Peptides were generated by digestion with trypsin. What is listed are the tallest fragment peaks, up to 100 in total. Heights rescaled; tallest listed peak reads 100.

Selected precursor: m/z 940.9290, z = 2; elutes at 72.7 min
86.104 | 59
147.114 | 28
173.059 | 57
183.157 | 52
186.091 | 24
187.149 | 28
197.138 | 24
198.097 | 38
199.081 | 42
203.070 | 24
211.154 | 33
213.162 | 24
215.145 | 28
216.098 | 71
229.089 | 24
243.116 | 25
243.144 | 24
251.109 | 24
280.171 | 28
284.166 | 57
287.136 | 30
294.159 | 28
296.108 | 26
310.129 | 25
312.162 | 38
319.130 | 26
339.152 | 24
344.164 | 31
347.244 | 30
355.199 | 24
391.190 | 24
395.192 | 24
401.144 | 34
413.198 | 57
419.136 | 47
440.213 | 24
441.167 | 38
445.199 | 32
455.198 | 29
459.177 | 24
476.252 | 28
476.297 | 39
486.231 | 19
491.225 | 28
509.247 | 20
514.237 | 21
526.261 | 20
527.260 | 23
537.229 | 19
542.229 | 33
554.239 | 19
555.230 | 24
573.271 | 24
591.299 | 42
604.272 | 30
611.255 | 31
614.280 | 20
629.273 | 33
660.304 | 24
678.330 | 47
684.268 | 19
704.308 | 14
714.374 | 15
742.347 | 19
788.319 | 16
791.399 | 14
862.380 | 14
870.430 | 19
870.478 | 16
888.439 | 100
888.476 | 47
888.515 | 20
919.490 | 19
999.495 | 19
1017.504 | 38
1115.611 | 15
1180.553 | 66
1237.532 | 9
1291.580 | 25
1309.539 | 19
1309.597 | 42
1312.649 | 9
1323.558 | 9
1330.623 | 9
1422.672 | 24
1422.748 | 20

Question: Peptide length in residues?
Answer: 17 residues in total.

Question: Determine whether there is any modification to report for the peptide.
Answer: No, none to report.

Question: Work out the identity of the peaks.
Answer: 147.114: y1+; 476.252: y4+; 591.299: y5+; 678.330: y6+; 791.399: y7+; 888.476: y8+; 1017.504: y9+; 509.247: y9++; 1180.553: y10+; 1309.597: y11+; 1422.672: y12+; 173.059: b2+; 459.177: b5+; 573.271: y5-H2O+; 660.304: y6-H2O+; 870.478: y8-H2O+; 999.495: y9-H2O+; 1291.580: y11-H2O+; 441.167: b5-H2O+; 554.239: b6-H2O+; 555.230: b6-NH3+; 684.268: b7-NH3+; 216.098: a3+; 287.136: internal ANT; 413.198: internal PLSD; 419.136: internal SDES; 629.273: internal PLSDES

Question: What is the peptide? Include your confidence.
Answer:
#1 DGANTLEYEPLSDESLK - 99%

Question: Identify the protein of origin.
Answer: Flagellar M-ring protein (CV728_05635, A0A518YFZ4, Helicobacter pylori), residues 380 to 396 (not unique: other genes encoding it, 4).

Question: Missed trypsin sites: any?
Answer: No site was missed.